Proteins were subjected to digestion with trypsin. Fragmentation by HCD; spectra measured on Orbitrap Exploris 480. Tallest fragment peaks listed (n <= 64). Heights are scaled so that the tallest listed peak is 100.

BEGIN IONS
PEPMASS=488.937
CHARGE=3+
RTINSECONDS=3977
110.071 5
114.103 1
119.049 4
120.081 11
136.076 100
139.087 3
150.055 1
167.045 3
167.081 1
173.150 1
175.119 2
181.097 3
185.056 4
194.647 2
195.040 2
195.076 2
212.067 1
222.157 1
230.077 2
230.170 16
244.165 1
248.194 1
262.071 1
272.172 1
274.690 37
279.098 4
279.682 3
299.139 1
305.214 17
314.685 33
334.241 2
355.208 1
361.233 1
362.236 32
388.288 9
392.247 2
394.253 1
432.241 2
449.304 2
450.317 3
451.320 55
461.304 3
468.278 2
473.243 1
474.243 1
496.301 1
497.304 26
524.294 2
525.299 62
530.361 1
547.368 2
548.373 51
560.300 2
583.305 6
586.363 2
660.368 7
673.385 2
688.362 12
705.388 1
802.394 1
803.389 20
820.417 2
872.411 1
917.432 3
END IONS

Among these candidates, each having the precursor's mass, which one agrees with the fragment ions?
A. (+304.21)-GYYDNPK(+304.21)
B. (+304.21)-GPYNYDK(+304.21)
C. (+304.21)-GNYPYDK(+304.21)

(+304.21)-GYYDNPK(+304.21), labeled A. Totals of matched b and y ions: 8 for A, 2 for B and 2 for C.

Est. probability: 99%
Ions assigned: 136.076 -> Imm-Y; 230.077 -> int(DN); 274.690 -> y2++; 279.098 -> int(YD); 305.214 -> tag ion; 334.241 -> a1+; 362.236 -> b1+; 451.320 -> y1+; 497.304 -> a2+; 525.299 -> b2+; 530.361 -> y2-H2O+; 548.373 -> y2+; 660.368 -> a3+; 688.362 -> b3+; 803.389 -> b4+; 917.432 -> b5+